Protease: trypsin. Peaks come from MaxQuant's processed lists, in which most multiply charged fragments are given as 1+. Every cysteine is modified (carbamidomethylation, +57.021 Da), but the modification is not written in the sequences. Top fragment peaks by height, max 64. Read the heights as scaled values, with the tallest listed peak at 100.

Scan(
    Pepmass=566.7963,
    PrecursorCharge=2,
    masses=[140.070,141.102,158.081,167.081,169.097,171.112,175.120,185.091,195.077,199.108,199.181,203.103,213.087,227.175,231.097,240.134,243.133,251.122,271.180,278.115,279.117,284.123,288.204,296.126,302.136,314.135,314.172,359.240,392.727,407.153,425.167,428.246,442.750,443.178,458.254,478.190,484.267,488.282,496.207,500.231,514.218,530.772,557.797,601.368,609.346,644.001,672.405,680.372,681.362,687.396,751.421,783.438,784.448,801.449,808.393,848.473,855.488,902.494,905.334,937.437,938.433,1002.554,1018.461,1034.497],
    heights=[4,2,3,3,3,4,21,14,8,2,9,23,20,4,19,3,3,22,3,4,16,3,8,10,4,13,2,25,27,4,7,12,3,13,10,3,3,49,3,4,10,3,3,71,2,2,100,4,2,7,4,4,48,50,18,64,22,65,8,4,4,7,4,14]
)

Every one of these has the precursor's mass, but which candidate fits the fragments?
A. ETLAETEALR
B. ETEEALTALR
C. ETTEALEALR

C, sequence ETTEALEALR. Number of matched b and y ions: 6 for A, 5 for B and 9 for C.

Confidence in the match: secure, 99%
Peak annotations: 175.120 -> y1+; 203.103 -> a2+; 213.087 -> b2-H2O+; 231.097 -> b2+; 243.133 -> int. LE; 271.180 -> y2-NH3+; 284.123 -> int. TEA-H2O; 288.204 -> y2+; 302.136 -> int. TEA; 314.135 -> b3-H2O+; 314.172 -> int. EAL; 359.240 -> y3+; 442.750 -> y8-H2O++; 443.178 -> b4-H2O+; 488.282 -> y4+; 514.218 -> b5-H2O+; 557.797 -> precursor-H2O++; 601.368 -> y5+; 672.405 -> y6+; 783.438 -> y7-H2O+; 801.449 -> y7+; 902.494 -> y8+